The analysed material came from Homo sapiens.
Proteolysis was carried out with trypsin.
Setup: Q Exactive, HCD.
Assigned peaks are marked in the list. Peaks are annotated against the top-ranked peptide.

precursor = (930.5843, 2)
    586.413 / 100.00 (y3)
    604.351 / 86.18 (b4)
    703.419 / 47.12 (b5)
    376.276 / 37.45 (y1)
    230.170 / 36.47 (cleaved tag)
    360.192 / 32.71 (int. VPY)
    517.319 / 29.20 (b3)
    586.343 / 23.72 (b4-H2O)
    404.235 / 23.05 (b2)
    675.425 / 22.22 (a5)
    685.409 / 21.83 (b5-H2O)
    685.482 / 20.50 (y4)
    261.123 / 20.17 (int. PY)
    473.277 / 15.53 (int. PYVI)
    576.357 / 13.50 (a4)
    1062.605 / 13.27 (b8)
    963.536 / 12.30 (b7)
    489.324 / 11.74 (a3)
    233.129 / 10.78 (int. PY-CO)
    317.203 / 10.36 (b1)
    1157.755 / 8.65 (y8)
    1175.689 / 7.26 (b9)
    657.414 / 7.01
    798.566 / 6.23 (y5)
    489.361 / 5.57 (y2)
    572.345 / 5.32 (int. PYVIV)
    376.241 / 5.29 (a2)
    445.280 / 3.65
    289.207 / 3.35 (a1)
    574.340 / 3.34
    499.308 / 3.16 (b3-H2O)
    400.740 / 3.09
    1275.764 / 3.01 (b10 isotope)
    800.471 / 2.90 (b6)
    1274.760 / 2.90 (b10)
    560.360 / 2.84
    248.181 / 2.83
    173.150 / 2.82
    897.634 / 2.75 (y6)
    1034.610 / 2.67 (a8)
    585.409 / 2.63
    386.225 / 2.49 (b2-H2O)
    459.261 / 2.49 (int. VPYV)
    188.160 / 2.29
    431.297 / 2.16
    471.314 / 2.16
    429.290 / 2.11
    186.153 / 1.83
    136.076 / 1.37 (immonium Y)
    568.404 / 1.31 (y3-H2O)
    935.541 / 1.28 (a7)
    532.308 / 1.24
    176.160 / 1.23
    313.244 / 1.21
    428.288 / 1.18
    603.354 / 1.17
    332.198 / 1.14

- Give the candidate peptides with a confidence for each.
  1. (+229.16)-SSLSVPYVIVPLK(+229.16) [confident]